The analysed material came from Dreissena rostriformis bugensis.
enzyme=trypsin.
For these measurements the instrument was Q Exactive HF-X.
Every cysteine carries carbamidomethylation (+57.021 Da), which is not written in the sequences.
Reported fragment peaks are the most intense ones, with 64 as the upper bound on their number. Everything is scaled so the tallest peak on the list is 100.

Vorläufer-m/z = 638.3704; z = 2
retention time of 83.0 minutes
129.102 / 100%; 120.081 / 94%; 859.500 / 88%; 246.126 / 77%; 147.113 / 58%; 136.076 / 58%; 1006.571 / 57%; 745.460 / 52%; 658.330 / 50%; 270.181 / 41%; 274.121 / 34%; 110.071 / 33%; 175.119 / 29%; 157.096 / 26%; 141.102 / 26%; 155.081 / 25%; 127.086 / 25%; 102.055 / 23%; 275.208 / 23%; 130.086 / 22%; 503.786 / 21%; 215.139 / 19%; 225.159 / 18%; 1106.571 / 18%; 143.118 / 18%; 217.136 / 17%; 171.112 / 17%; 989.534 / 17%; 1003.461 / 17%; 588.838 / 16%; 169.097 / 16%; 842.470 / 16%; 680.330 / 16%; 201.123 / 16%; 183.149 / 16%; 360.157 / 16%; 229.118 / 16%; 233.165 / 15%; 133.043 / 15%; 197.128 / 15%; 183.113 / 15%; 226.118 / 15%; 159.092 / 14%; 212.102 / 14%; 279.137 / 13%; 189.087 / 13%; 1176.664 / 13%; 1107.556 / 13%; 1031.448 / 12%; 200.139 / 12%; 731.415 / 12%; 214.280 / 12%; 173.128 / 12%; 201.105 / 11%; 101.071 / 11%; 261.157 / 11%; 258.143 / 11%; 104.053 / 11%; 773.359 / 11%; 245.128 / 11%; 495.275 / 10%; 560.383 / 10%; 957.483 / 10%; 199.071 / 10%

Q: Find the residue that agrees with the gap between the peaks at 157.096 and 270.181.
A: Observed difference: 113.085. Matching residue: leucine or isoleucine (L/I). Residue mass: 113.084.

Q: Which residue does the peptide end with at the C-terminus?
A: Lysine (K)

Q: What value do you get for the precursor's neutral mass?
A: Neutral mass: 1274.726 Da; formula: (m/z − 1.00728) × 2.

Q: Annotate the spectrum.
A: {"147.11": "y(1)", "275.21": "y(2)", "560.38": "y(5)", "745.46": "y(7)", "859.50": "y(8)", "1006.57": "y(9)", "503.79": "y(9)^2", "1176.66": "y(11)", "588.84": "y(11)^2", "157.10": "b(2)", "270.18": "b(3)", "130.09": "y(1)-NH3", "842.47": "y(8)-NH3", "989.53": "y(9)-NH3", "495.28": "y(9)-NH3^2", "129.10": "a(2)", "143.12": "int(GL-CO)", "171.11": "int(GL)", "233.17": "int(LF-CO)", "261.16": "int(LF)", "101.07": "imm(Q)", "120.08": "imm(F)"}

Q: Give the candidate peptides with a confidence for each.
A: VGLFNGQTALKK, probability 99%

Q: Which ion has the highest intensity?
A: The ion a(2) accounts for m/z 129.102: the first 2 residues (VG), charge 1+, minus CO.

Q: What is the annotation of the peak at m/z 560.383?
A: Assignment for m/z 560.383: y(5), i.e. the last 5 residues (TALKK), charge 1+.

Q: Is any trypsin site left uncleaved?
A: 1 found, after K11.

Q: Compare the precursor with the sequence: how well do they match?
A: Error in ppm: -6.6 (calculated m/z 638.3746).